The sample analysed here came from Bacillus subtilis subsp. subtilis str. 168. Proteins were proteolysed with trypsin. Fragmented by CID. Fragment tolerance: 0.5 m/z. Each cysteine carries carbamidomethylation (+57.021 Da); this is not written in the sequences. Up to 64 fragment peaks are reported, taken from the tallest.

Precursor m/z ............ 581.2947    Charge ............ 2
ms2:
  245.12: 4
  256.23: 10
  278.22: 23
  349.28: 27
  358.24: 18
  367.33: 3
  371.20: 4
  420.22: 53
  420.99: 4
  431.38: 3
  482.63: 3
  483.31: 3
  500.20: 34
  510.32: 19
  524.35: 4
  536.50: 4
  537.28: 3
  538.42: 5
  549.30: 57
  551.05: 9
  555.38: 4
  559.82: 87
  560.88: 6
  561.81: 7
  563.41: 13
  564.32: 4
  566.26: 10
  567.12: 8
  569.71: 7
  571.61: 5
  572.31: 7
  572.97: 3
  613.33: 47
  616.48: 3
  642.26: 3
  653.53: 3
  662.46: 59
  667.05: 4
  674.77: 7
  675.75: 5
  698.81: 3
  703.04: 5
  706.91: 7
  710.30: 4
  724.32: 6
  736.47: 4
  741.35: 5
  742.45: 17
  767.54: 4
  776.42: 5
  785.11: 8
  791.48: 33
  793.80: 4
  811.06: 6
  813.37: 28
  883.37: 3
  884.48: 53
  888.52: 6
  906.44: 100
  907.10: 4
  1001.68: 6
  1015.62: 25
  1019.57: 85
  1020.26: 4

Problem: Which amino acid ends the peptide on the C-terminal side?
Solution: Lysine, symbol K.

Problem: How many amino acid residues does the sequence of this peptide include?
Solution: 10 residues in total.

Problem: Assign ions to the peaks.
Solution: y2 at 278.22; y3 at 349.28; y4 at 420.22; y5 at 549.30; y6 at 662.46; y7 at 791.48; y8 at 906.44; y9 at 1019.57; y9^2 at 510.32; b2 at 256.23; b3 at 371.20; b4 at 500.20; b5 at 613.33; b6 at 742.45; b7 at 813.37; b8 at 884.48; b9 at 1015.62; y8-18 at 888.52; b6-18 at 724.32

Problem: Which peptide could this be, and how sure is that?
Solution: (+43.01)-VIDEIEAAMK
Estimated probability: 90%